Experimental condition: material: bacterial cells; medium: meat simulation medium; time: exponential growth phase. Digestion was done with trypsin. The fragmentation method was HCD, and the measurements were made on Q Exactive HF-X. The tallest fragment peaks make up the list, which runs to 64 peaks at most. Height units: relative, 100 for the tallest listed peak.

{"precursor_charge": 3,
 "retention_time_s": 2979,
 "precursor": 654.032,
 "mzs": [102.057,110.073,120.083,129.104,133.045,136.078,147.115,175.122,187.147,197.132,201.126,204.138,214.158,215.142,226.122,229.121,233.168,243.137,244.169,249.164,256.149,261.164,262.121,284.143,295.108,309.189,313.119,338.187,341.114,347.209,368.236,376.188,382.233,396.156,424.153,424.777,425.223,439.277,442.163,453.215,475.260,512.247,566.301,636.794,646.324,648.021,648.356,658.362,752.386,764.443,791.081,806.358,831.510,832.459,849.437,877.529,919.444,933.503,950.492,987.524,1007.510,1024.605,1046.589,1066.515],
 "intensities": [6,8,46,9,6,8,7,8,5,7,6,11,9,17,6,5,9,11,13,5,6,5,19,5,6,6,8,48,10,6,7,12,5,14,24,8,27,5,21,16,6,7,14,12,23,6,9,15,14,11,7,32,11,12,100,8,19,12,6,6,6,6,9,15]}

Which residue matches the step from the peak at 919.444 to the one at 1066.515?
Taking the difference yields 147.071, in agreement with phenylalanine (F), residue mass 147.068.

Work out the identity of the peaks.
Imm-F 120.083, y1-H2O 129.104, Imm-C(cam) 133.045, y1 147.115, y2 204.138, a2 214.158, y4 376.188, b7-H2O++ 382.233, b4-H2O 439.277, y5 475.260, y7 646.324, precursor-H2O+++ 648.021, precursor-NH3+++ 648.356, b7-NH3 764.443, y8 806.358, b8-NH3 877.529, y9 919.444, b9-NH3 1024.605, y10 1066.515

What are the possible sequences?
#1 QLSKPQVLFLC[Carbamidomethyl]GNVGDGK: 0.90

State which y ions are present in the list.
y1, y2, y4, y5, y7, y8, y9 and y10.

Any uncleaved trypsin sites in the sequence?
Count: 0.

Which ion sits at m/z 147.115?
m/z 147.115 is identified as y1, representing the last residue (K), charge 1+.

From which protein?
DNA phosphorothioation-dependent restriction protein DptF (dptF, A0A1D2LKS2, Brochothrix thermosphacta), residues 56 to 73.